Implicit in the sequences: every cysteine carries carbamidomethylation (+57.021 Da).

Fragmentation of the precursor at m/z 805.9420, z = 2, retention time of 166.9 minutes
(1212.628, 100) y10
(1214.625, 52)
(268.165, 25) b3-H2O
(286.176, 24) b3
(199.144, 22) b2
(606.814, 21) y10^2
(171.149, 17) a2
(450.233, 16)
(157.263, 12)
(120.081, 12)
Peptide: VVSLPDELNDIQLR [possible, 60%]
Neutral mass: 1609.869 Da

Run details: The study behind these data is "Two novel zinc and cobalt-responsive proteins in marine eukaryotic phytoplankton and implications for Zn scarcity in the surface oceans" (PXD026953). Enzyme used for proteolysis: trypsin. Note that the instrument was Q Exactive.